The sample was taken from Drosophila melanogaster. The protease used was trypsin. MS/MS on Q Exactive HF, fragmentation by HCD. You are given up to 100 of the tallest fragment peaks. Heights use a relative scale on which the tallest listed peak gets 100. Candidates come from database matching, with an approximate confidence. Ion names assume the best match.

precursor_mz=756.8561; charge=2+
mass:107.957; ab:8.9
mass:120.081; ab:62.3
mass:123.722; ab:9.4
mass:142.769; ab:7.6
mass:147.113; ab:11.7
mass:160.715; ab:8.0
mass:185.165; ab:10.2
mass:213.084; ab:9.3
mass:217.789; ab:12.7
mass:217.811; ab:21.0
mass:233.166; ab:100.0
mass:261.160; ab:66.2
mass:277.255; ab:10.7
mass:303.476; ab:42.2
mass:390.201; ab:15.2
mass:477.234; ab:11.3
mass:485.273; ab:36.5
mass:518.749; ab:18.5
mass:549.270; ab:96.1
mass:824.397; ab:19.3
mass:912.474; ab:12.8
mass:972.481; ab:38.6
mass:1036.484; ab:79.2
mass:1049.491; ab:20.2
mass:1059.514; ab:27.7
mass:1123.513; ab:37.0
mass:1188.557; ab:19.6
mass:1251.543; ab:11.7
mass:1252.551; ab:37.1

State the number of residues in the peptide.
A total of 13 residues.

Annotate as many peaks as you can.
| m/z | ion |
|---|---|
| 147.113 | y1 +K |
| 549.270 | y5 |
| 824.397 | y7 +FQ |
| 1036.484 | y9 +PD |
| 1123.513 | y10 +S |
| 1252.551 | y11 +E |
| 261.160 | b2 +FL |
| 390.201 | b3 +E |
| 477.234 | b4 +S |
| 485.273 | y5-CH4SO |
| 972.481 | y9-CH4SO |
| 1059.514 | y10-CH4SO |
| 1188.557 | y11-CH4SO |
| 233.166 | a2 |
| 120.081 | imm F |

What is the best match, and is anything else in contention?
FLESPDFQPSM[+15.9949]AK - 0.99

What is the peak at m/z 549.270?
The peak at m/z 549.270 is y5: the last 5 residues (PSMAK), charge 1+.